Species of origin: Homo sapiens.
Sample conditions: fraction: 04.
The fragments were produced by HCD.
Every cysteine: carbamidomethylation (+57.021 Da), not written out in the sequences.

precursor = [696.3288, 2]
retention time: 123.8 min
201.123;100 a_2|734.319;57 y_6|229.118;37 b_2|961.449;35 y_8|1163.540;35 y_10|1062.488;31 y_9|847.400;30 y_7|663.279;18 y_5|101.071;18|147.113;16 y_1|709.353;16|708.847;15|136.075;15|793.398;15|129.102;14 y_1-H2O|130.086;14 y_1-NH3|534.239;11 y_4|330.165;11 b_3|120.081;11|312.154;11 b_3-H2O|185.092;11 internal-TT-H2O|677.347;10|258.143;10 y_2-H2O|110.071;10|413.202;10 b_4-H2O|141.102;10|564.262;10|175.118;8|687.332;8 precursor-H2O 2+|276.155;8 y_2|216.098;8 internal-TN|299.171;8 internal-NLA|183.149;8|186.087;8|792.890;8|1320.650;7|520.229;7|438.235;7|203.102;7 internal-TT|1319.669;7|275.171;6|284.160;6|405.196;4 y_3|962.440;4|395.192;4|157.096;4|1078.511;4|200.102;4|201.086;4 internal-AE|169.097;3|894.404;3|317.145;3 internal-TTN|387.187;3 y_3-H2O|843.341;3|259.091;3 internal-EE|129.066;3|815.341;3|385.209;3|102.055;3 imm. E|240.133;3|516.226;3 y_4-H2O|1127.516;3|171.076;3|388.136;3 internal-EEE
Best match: DLTTNLAEEEEK [99%]
Modified residues: none; Chemical formula: C57H94N14O26; Calculated mass: 1390.6464 Da; Cleavages seen: 10 of 11; From protein: Myosin-11 (MYH11, P35749); Residues: 1010-1021; Measured neutral mass: 1390.643 Da